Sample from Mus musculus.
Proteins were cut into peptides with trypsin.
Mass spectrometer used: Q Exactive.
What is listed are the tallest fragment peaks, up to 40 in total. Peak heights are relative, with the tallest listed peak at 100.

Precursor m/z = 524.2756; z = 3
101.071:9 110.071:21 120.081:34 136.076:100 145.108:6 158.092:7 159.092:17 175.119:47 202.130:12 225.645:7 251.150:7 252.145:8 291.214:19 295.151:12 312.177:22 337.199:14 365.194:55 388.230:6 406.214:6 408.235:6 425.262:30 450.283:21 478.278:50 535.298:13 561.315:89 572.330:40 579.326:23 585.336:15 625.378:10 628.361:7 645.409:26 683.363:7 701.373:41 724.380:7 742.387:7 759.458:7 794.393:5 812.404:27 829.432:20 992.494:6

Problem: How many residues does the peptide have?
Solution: Length: 11 residues.

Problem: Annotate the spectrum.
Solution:
ion	m/z
y1 +R	175.119
y2 +H	312.177
y3 +L	425.262
y4 +F	572.330
y5 +E	701.373
y6 +Q	829.432
y7 +Y	992.494
b1 +[iTRAQ4plex]-G	202.130
b2 +Y	365.194
b3 +I	478.278
b4 +T	579.326
b5 +Y	742.387
y1-NH3	158.092
y2-NH3	295.151
y3-NH3	408.235
y5-H2O	683.363
y6-NH3	812.404
y6-H2O++	406.214
b4-H2O	561.315
b5-H2O	724.380
a2	337.199
a3	450.283
internal-LH	251.150
imm. Q	101.071
imm. H	110.071
imm. F	120.081
imm. Y	136.076
intact tag	145.108

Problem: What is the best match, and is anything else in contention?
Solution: [iTRAQ4plex]-GYITYQEFLHR (very high, 99%)

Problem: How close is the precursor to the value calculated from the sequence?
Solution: Calculated m/z 524.2760 implies an error of -0.8 ppm.